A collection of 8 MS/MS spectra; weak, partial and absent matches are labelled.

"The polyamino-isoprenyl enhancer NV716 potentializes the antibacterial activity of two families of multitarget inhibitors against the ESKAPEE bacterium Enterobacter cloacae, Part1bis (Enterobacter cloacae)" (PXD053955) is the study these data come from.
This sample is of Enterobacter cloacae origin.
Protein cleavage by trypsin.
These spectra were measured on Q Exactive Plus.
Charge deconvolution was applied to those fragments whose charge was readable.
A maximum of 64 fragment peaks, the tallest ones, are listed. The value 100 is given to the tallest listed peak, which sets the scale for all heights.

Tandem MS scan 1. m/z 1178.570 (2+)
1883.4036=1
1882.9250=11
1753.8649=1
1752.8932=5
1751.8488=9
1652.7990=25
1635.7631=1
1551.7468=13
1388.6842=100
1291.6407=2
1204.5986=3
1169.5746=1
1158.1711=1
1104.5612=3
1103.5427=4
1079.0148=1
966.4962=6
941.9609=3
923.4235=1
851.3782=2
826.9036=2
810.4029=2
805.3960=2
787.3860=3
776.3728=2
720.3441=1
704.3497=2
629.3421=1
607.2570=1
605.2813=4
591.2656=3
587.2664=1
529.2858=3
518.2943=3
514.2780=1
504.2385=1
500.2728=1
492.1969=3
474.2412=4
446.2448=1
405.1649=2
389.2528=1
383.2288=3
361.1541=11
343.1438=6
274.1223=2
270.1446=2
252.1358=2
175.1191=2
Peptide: LSC(cam)IMVTYPSTHGVYEETIR (very strong, 99%)
Intensity explained: 86%
Source protein: Glycine dehydrogenase (decarboxylating) (gcvP, A0A2T4XXP2)
Protein's organism: Enterobacter cloacae
Observed mass: 2355.125 Da
Peaks accounted for: 175.1191 is y1 | 274.1223 is int. C(cam)I | 343.1438 is b3-H2O | 361.1541 is b3 | 389.2528 is y3 | 405.1649 is int. C(cam)IM | 446.2448 is a4 | 474.2412 is b4 | 492.1969 is int. SC(cam)IM | 518.2943 is y4 | 587.2664 is b5-H2O | 605.2813 is b5 | 704.3497 is b6 | 776.3728 is y13²⁺ | 787.3860 is b7-H2O | 805.3960 is b7 | 810.4029 is y6 | 826.9036 is y14²⁺ | 941.9609 is y16²⁺ | 966.4962 is y8 | 1103.5427 is y9 | 1169.5746 is p-H2O²⁺ | 1204.5986 is y10 | 1291.6407 is y11 | 1388.6842 is y12 | 1551.7468 is y13 | 1635.7631 is y14-NH3 | 1652.7990 is y14 | 1751.8488 is y15 | 1882.9250 is y16

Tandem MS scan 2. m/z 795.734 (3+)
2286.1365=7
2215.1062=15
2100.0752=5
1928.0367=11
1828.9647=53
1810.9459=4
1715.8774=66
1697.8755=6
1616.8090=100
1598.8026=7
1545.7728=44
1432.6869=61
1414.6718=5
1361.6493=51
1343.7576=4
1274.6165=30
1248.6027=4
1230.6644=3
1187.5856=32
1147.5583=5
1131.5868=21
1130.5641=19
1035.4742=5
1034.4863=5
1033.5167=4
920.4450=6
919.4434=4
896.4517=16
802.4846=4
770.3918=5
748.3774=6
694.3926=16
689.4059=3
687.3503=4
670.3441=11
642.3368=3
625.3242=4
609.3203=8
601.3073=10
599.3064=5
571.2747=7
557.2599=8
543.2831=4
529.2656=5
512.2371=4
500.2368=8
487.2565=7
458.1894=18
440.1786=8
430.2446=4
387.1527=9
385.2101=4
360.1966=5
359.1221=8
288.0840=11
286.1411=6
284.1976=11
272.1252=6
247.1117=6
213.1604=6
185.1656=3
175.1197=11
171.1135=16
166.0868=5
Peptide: AVEEQIESLREEVPEESKAGR (weak, 60%)
Observed mass: 2384.180 Da
Peaks accounted for: 171.1135 is b2 | 175.1197 is y1 | 387.1527 is int. EEQ | 500.2368 is int. EEQI | 529.2656 is a5 | 557.2599 is b5 | 571.2747 is int. PEESK | 670.3441 is b6 | 748.3774 is b13-NH3²⁺ | 1033.5167 is b18-NH3²⁺ | 1697.8755 is y15-H2O | 1715.8774 is y15 | 1810.9459 is y16-H2O | 1828.9647 is y16 | 2215.1062 is y19

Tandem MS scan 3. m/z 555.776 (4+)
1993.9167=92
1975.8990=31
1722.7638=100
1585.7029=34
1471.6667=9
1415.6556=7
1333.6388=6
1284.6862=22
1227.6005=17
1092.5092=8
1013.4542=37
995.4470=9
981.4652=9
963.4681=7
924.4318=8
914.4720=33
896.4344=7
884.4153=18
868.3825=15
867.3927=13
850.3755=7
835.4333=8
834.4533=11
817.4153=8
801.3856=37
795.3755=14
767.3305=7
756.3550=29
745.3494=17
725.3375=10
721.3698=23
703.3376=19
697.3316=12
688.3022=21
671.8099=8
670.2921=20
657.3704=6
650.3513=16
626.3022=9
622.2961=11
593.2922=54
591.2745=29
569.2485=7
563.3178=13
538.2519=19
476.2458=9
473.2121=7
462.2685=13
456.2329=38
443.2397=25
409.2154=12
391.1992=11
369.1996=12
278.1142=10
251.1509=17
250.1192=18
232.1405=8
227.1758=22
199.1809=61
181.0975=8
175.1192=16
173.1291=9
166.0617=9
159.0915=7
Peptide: LLTGIHNEDTIEQYHSHGR (very strong, 99%)
Intensity explained: 52%
Source protein: Argininosuccinate synthase (argG, A0AB37VFB2)
Protein's organism: Enterobacter cloacae
Observed mass: 2219.075 Da
Peaks accounted for: 175.1192 is y1 | 199.1809 is a2 | 227.1758 is b2 | 232.1405 is y2 | 251.1509 is int. IH | 369.1996 is y3 | 456.2329 is y4 | 593.2922 is y5 | 671.8099 is y11²⁺ | 756.3550 is y6 | 867.3927 is y7-NH3 | 884.4153 is y7 | 995.4470 is y8-H2O | 1013.4542 is y8 | 1227.6005 is y10 | 1471.6667 is y12 | 1585.7029 is y13 | 1722.7638 is y14 | 1975.8990 is y17-H2O | 1993.9167 is y17

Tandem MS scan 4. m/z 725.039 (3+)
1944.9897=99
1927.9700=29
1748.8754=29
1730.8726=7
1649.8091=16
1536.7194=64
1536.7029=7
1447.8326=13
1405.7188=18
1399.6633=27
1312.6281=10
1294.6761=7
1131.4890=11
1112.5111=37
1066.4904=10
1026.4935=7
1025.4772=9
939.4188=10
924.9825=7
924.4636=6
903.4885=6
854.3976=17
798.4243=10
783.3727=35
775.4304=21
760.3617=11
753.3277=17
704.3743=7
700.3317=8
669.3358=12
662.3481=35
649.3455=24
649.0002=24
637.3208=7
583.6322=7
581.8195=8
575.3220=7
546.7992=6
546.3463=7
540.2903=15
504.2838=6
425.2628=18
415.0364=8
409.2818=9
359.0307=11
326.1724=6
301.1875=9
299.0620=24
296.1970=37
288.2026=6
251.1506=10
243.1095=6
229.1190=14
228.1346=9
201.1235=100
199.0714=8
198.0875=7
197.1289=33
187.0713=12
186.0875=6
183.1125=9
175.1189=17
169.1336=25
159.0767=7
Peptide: DIPVVIHSSLSGNANEDHIR (very strong, 99%)
Intensity explained: 66%
Observed mass: 2172.095 Da
Peaks accounted for: 169.1336 is int. PV-CO | 175.1189 is y1 | 186.0875 is int. NA | 197.1289 is int. PV | 201.1235 is a2 | 229.1190 is b2 | 243.1095 is int. GNA | 251.1506 is int. IH | 288.2026 is y2 | 296.1970 is int. PVV | 326.1724 is b3 | 409.2818 is int. IPVV | 425.2628 is y3 | 540.2903 is y4 | 649.0002 is y18³⁺ | 669.3358 is y5 | 700.3317 is y13²⁺ | 760.3617 is y14-NH3²⁺ | 783.3727 is y6 | 924.4636 is y17²⁺ | 1025.4772 is y9 | 1112.5111 is y10 | 1312.6281 is y12 | 1399.6633 is y13 | 1536.7194 is y14 | 1649.8091 is y15 | 1730.8726 is y16-H2O | 1748.8754 is b17 | 1927.9700 is y18-NH3 | 1944.9897 is y18

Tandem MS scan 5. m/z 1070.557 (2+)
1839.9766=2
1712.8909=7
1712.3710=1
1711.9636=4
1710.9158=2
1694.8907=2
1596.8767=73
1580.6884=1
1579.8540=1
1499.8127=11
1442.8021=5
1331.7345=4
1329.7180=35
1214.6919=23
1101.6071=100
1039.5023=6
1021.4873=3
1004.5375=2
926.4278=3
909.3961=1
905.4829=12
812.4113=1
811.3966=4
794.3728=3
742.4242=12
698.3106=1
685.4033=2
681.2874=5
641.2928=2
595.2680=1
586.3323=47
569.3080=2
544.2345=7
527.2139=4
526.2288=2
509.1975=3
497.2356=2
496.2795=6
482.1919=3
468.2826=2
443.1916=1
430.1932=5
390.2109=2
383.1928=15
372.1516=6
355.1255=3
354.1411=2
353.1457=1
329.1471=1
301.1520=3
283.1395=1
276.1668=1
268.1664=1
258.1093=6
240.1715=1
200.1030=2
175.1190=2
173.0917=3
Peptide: TAQENPGIDIPVYGVPVNTR (very strong, 99%)
Intensity explained: 92%
Observed mass: 2139.099 Da
Peaks accounted for: 173.0917 is b2 | 175.1190 is y1 | 200.1030 is int. AQ | 258.1093 is int. QE | 268.1664 is int. PGI | 276.1668 is y2 | 283.1395 is b3-H2O | 301.1520 is b3 | 329.1471 is int. AQE | 354.1411 is int. QEN-H2O | 372.1516 is int. QEN | 383.1928 is int. PGID | 390.2109 is y3 | 430.1932 is b4 | 443.1916 is int. AQEN | 496.2795 is int. PGIDI | 526.2288 is b5-H2O | 527.2139 is b5-NH3 | 544.2345 is b5 | 569.3080 is y5-NH3 | 586.3323 is y5 | 641.2928 is b6 | 681.2874 is b7-NH3 | 685.4033 is y6 | 698.3106 is b7 | 742.4242 is y7 | 794.3728 is b8-NH3 | 811.3966 is b8 | 905.4829 is y8 | 909.3961 is b9-NH3 | 926.4278 is b9 | 1021.4873 is b10-H2O | 1039.5023 is b10 | 1101.6071 is y10 | 1214.6919 is y11 | 1329.7180 is y12 | 1442.8021 is y13 | 1499.8127 is y14 | 1579.8540 is y15-NH3 | 1596.8767 is y15 | 1710.9158 is y16 | 1839.9766 is y17

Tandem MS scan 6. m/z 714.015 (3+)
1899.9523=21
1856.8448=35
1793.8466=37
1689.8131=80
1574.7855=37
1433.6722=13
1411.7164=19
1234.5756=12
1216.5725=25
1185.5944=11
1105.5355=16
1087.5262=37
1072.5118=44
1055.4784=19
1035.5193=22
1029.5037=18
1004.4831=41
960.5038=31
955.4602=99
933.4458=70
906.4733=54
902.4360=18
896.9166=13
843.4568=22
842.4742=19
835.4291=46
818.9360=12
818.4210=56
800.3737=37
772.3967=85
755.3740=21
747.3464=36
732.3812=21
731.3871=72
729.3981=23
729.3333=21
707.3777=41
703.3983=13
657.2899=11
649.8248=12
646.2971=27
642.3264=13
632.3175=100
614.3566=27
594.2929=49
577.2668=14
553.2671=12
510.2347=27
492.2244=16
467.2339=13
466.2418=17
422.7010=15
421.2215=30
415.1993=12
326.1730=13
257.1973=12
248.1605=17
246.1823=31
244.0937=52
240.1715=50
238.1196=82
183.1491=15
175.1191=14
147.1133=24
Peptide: RYTPNVSDATEAQIQM(ox)ATK (very strong, 99%)
Intensity explained: 36%
Observed mass: 2139.023 Da
Peaks accounted for: 147.1133 is y1 | 248.1605 is y2 | 421.2215 is b3 | 553.2671 is b10²⁺ | 577.2668 is y5-NH3 | 594.2929 is y5 | 632.3175 is b5 | 707.3777 is y6 | 731.3871 is b6 | 818.4210 is b7 | 842.4742 is y8-CH4SO | 906.4733 is y8 | 933.4458 is b8 | 1004.4831 is b9 | 1035.5193 is y9 | 1087.5262 is b10-H2O | 1105.5355 is b10 | 1216.5725 is b11-H2O | 1234.5756 is b11 | 1433.6722 is b13

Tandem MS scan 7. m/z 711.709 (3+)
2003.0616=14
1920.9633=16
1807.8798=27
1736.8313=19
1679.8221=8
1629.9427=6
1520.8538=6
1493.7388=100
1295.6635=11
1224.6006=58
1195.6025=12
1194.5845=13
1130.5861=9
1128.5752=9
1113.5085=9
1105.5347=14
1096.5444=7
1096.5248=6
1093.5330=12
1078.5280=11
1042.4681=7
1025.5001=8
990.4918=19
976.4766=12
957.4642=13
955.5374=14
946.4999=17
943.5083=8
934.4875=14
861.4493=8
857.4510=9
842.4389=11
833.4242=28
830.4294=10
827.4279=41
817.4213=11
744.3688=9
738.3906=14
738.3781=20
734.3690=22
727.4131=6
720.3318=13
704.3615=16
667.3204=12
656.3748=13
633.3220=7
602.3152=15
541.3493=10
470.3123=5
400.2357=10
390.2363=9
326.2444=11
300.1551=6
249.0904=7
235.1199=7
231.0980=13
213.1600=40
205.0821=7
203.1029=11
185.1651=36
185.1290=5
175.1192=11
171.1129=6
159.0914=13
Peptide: VLLAGWPTAPHYPQPDGSVK (very strong, 99%)
Intensity explained: 46%
Source protein: UDP-N-acetylenolpyruvoylglucosamine reductase (murB, A0A7H8UCD7)
Protein's organism: Enterobacter cloacae
Observed mass: 2132.105 Da
Peaks accounted for: 159.0914 is imm. W | 185.1290 is int. LA | 185.1651 is a2 | 213.1600 is b2 | 235.1199 is int. PH | 326.2444 is b3 | 390.2363 is y4 | 602.3152 is y6 | 667.3204 is int. PTAPHY | 827.4279 is y8 | 990.4918 is y9 | 1224.6006 is y11 | 1493.7388 is y14 | 1679.8221 is y15 | 1736.8313 is y16 | 1807.8798 is y17 | 1920.9633 is y18

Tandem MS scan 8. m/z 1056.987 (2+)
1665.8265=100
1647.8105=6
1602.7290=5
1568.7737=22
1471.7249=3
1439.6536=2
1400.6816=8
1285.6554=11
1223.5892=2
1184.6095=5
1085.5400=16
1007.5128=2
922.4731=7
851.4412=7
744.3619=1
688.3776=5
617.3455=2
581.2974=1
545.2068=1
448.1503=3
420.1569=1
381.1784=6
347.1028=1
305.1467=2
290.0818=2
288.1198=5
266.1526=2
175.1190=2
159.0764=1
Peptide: TGEC(cam)PPADTVYAYANSLQR (very strong, 99%)
Intensity explained: 93%
Observed mass: 2111.959 Da
Peaks accounted for: 159.0764 is b2 | 175.1190 is y1 | 266.1526 is int. PPA | 288.1198 is b3 | 290.0818 is int. EC(cam) | 347.1028 is int. GEC(cam) | 381.1784 is int. PPAD | 420.1569 is a4 | 448.1503 is b4 | 545.2068 is b5 | 581.2974 is int. PPADTV | 688.3776 is y6 | 851.4412 is y7 | 922.4731 is y8 | 1085.5400 is y9 | 1184.6095 is y10 | 1285.6554 is y11 | 1400.6816 is y12 | 1471.7249 is y13 | 1568.7737 is y14 | 1647.8105 is y15-H2O | 1665.8265 is y15